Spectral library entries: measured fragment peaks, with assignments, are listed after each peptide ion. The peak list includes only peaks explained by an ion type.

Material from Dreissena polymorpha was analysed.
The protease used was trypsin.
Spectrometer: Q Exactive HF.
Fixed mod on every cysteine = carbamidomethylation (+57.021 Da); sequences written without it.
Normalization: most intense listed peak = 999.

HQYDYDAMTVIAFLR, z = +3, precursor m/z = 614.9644
```
136.076 ... 943 (imm. Y)
158.092 ... 36 (y1-NH3)
173.129 ... 156 (internal TV-CO)
175.119 ... 443 (y1)
185.129 ... 46 (internal IA)
201.123 ... 123 (internal TV)
215.085 ... 121 (internal MT-H2O)
219.113 ... 37 (internal AF)
233.096 ... 42 (internal MT)
233.165 ... 46 (internal FL-CO)
248.114 ... 38 (b2-H2O)
249.097 ... 112 (b2-NH3)
261.162 ... 36 (internal FL)
266.125 ... 253 (b2)
271.177 ... 131 (y2-NH3)
279.097 ... 49 (internal YD)
288.202 ... 39 (y2)
332.197 ... 49 (internal IAF)
418.244 ... 38 (y3-NH3)
429.193 ... 44 (b3)
435.269 ... 228 (y3)
506.309 ... 582 (y4)
544.216 ... 235 (b4)
619.393 ... 999 (y5)
707.276 ... 62 (b5)
718.464 ... 323 (y6)
819.512 ... 403 (y7)
822.308 ... 434 (b6)
893.342 ... 546 (b7)
950.564 ... 48 (y8)
1024.393 ... 69 (b8)
1107.422 ... 196 (b9-H2O)
```
Chance of being right: 0.99

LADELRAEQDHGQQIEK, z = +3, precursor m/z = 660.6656
```
147.112 ... 541 (y1)
157.134 ... 953 (a2)
185.128 ... 491 (b2)
195.087 ... 107 (internal HG)
258.145 ... 657 (y2-H2O)
276.159 ... 210 (y2)
314.145 ... 163 (internal GQQ)
420.220 ... 376 (y7++)
500.277 ... 121 (y4-NH3)
639.805 ... 162 (b11++)
654.660 ... 188 (prec-H2O+++)
668.324 ... 148 (b12++)
702.378 ... 555 (y6)
732.352 ... 678 (b13++)
796.373 ... 806 (b14++)
839.429 ... 600 (y7)
840.920 ... 194 (y14++)
898.436 ... 819 (y15++)
925.433 ... 135 (y16-NH3++)
933.954 ... 999 (y16++)
1141.556 ... 801 (b10)
```
Chance of being right: 0.99

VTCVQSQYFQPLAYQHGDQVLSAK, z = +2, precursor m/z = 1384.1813
```
216.098 ... 69 (internal QS)
218.151 ... 43 (y2)
228.135 ... 44 (internal VQ)
232.111 ... 90 (internal CV-CO)
260.107 ... 90 (internal CV)
262.086 ... 83 (internal TC)
305.182 ... 202 (y3)
341.218 ... 54 (internal QVL)
343.143 ... 291 (b3-H2O)
344.156 ... 93 (internal QSQ)
361.154 ... 277 (b3)
379.161 ... 48 (internal SQY)
388.164 ... 148 (internal CVQ)
418.267 ... 177 (y4)
432.227 ... 44 (a4)
439.196 ... 49 (internal QYF)
460.222 ... 133 (b4)
489.213 ... 125 (internal TCVQ)
517.336 ... 70 (y5)
588.280 ... 107 (b5)
645.391 ... 125 (y6)
657.305 ... 49 (b6-H2O)
675.312 ... 69 (b6)
760.412 ... 48 (y7)
785.363 ... 53 (b7-H2O)
803.367 ... 91 (b7)
817.442 ... 243 (y8)
948.429 ... 55 (b8-H2O)
949.413 ... 44 (b8-NH3)
954.500 ... 308 (y9)
966.439 ... 115 (b8)
1064.546 ... 44 (y10-H2O)
1065.537 ... 124 (y10-NH3)
1082.547 ... 91 (y10)
1113.510 ... 72 (b9)
1241.571 ... 57 (b10)
1245.621 ... 245 (y11)
1316.663 ... 226 (y12)
1429.741 ... 59 (y13)
1508.776 ... 78 (y14-H2O)
1509.775 ... 120 (y14-NH3)
1526.798 ... 999 (y14)
1636.839 ... 57 (y15-H2O)
1637.830 ... 260 (y15-NH3)
1654.843 ... 80 (y15)
1801.930 ... 248 (y16)
1964.994 ... 170 (y17)
2076.038 ... 44 (y18-NH3)
2180.057 ... 99 (y19)
```
Chance of being right: 0.99

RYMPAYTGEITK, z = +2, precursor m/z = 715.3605
```
102.055 ... 142 (imm. E)
129.102 ... 538 (y1-H2O)
130.086 ... 255 (y1-NH3)
136.076 ... 191 (imm. Y)
147.113 ... 353 (y1)
230.150 ... 90 (y2-H2O)
248.161 ... 519 (y2)
288.119 ... 46 (internal TGE)
361.244 ... 48 (y3)
451.212 ... 48 (b3)
461.715 ... 66 (b8-H2O++)
462.210 ... 46 (b8-NH3++)
619.296 ... 157 (b5)
782.369 ... 58 (b6)
940.434 ... 243 (b8)
1069.479 ... 999 (b9)
1154.559 ... 175 (a10)
1182.556 ... 152 (b10)
1255.612 ... 68 (y11-H2O)
1283.610 ... 69 (b11)
```
Chance of being right: 0.99

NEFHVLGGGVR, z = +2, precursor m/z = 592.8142
```
84.045 ... 54 (imm. E-H2O)
86.097 ... 312 (imm. L/I)
87.056 ... 77 (a1)
102.055 ... 93 (imm. E)
110.072 ... 999 (imm. H)
120.081 ... 259 (imm. F)
158.093 ... 63 (y1-NH3)
175.119 ... 336 (y1)
209.140 ... 138 (internal HV-CO)
216.098 ... 179 (a2)
226.082 ... 93 (b2-H2O)
237.134 ... 112 (internal HV)
244.093 ... 306 (b2)
257.139 ... 107 (internal FH-CO)
271.140 ... 50 (internal GGGV)
285.133 ... 158 (internal FH)
384.206 ... 67 (internal FHV)
391.159 ... 79 (b3)
397.735 ... 215 (y8++)
445.252 ... 355 (y5)
471.266 ... 48 (y9++)
500.228 ... 103 (a4)
511.198 ... 50 (b4-NH3)
528.218 ... 187 (b4)
541.307 ... 56 (y6-NH3)
558.335 ... 809 (y6)
657.404 ... 610 (y7)
794.462 ... 377 (y8)
941.533 ... 130 (y9)
```
Chance of being right: 0.99

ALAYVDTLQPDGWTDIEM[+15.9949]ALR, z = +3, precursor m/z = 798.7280
```
175.119 ... 977 (y1)
185.128 ... 867 (b2)
187.145 ... 146 (internal TL-CO)
213.087 ... 661 (internal PD)
215.139 ... 481 (internal TL)
217.081 ... 208 (internal DT)
229.118 ... 153 (internal DI)
235.107 ... 260 (internal AY)
256.165 ... 918 (b3)
270.108 ... 525 (internal PDG)
288.204 ... 190 (y2)
312.152 ... 380 (internal DTL-H2O)
316.148 ... 203 (internal VDT)
330.167 ... 190 (internal DTL)
334.174 ... 178 (internal AYV)
359.239 ... 207 (y3)
419.226 ... 194 (b4)
442.274 ... 204 (y4-CH4SO)
456.189 ... 189 (internal PDGW)
506.275 ... 215 (y4)
571.319 ... 550 (y5-CH4SO)
635.316 ... 837 (y5)
684.403 ... 654 (y6-CH4SO)
734.364 ... 258 (b7)
748.402 ... 269 (y6)
863.429 ... 824 (y7)
900.473 ... 887 (y8-CH4SO)
964.476 ... 905 (y8)
1143.576 ... 565 (y10-CH4SO)
1207.569 ... 250 (y10)
1355.658 ... 999 (y12-CH4SO)
1401.641 ... 169 (y12-H2O)
1419.661 ... 606 (y12)
```
Chance of being right: 0.99